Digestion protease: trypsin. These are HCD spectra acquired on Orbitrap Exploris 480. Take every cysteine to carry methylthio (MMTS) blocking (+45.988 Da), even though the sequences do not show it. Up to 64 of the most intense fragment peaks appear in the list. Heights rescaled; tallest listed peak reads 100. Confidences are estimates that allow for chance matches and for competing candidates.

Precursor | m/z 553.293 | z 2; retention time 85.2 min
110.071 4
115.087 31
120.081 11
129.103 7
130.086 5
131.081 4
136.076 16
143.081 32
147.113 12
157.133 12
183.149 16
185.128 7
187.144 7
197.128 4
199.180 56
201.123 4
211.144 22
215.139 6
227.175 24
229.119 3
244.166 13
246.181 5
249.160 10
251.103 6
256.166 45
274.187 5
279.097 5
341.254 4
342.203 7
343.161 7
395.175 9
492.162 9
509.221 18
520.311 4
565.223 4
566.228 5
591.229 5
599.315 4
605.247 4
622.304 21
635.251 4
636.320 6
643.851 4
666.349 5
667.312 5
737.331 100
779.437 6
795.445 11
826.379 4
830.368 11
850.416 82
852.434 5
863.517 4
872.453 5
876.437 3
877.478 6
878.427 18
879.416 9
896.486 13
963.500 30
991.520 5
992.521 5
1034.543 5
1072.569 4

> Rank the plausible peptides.
AALLDINCVK, firm

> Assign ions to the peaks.
115.087 is a2+, 129.103 is y1-H2O+, 130.086 is y1-NH3+, 143.081 is b2+, 147.113 is y1+, 157.133 is int(AL-CO), 185.128 is int(AL), 199.180 is int(LL-CO), 201.123 is int(LD-CO), 227.175 is int(LL), 229.119 is int(LD), 246.181 is y2+, 256.166 is b3+, 342.203 is int(LLD), 343.161 is int(DIN), 395.175 is y3+, 509.221 is y4+, 622.304 is y5+, 737.331 is y6+, 850.416 is y7+, 963.500 is y8+, 1034.543 is y9+